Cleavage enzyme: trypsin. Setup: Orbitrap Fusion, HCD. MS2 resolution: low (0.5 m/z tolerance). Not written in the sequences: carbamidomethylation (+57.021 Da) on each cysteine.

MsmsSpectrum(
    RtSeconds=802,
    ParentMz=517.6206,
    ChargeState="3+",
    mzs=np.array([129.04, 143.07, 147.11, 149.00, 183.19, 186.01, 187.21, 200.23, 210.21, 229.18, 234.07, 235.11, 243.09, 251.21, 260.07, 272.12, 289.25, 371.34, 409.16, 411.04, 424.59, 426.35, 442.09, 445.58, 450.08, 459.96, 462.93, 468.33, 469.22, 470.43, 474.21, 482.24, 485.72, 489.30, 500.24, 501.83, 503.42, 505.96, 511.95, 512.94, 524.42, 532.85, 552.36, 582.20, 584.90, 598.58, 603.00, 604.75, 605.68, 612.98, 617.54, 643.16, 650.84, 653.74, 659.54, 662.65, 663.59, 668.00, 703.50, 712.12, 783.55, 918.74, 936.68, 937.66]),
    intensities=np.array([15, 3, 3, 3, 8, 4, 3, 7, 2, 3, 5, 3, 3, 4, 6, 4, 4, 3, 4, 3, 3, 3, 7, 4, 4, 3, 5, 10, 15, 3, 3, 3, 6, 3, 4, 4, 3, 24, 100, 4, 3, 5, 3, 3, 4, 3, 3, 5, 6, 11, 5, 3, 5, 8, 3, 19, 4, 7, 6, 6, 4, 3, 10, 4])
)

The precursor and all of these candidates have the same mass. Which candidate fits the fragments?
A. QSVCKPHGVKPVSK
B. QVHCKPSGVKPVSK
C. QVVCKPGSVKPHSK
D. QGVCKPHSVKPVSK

It is C, QVVCKPGSVKPHSK. In terms of matched b and y ions, the counts are 7 for A, 8 for B, 12 for C and 7 for D.

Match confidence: 0.99
Explained peaks: 129.04: y(1)-H2O, 147.11: y(1), 200.23: a(2), 234.07: y(2), 371.34: y(3), 468.33: y(4), 511.95: parent-H2O+++, 532.85: y(10)++, 612.98: y(11)++, 662.65: y(12)++, 936.68: y(9), 937.66: y(9) isotope